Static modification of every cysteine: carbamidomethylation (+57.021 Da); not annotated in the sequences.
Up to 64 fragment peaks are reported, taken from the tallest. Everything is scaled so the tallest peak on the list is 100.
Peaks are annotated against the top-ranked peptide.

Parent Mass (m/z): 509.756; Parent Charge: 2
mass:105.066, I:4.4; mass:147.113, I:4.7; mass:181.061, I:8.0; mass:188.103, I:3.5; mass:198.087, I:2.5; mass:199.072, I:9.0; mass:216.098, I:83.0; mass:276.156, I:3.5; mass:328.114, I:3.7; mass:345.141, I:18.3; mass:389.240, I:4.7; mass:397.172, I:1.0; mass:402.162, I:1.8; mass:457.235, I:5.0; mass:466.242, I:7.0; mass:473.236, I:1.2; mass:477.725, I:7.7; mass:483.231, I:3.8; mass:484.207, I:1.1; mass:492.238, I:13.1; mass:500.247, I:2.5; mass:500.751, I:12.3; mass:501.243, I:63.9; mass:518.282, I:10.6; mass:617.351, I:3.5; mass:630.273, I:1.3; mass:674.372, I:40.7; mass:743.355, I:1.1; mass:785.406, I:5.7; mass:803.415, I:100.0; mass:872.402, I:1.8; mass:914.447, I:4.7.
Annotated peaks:
ion	m/z
y1	147.113
a2	188.103
b2-H2O	198.087
b2-NH3	199.072
b2	216.098
y2	276.156
b3-NH3	328.114
b3	345.141
y3	389.240
b4	402.162
y8-H2O²⁺	457.235
y8²⁺	466.242
b5-NH3	484.207
precursor-H2O²⁺	500.751
precursor-NH3²⁺	501.243
y4	518.282
y5	617.351
b6	630.273
y6	674.372
b7	743.355
y7-H2O	785.406
y7	803.415
b8	872.402
y8-NH3	914.447
Rank 1: SQEGVELEK (confidence 99%)
PTMs: none
Explained intensity: 90%
Observed mass: 1017.497 Da

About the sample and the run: Conditions of this sample: run type: standard. Fragmentation: HCD. Origin: chemical peptide synthesis.